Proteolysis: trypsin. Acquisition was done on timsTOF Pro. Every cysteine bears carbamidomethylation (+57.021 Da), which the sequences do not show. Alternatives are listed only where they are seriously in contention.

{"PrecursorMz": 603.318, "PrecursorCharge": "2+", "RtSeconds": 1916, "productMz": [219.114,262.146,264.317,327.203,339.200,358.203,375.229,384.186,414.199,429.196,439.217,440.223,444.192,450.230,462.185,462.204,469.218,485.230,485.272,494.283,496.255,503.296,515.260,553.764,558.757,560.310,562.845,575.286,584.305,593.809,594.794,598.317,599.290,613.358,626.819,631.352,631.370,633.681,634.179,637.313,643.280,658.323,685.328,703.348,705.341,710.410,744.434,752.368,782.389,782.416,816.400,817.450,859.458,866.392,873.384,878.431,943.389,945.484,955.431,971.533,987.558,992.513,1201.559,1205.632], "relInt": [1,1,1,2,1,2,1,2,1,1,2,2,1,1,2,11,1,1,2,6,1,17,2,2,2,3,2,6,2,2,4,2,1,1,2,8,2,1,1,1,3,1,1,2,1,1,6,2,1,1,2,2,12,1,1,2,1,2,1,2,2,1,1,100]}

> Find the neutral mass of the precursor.
Evaluating 2 × (m/z − 1.00728) gives 1204.621 Da.

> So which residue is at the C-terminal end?
It is arginine (R).

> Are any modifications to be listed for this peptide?
The answer is no.

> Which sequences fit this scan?
SMKDIQGALSR
Certainty: very high, 99%

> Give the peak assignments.
y3 at 375.229, y5 at 503.296, y6 at 631.352, y7 at 744.434, y8 at 859.458, y9 at 987.558, y9^2 at 494.283, b4 at 462.204, b5 at 575.286, b6 at 703.348, y3-NH3 at 358.203, y9-H2O^2 at 485.272, b4-H2O at 444.192, b6-H2O at 685.328, parent-NH3^2 at 594.794, parent at 1205.632, int(DIQG) at 414.199

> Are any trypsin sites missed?
1, located after K3.

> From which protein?
GldN (gldN, Q5EGM2), residues 123 to 133.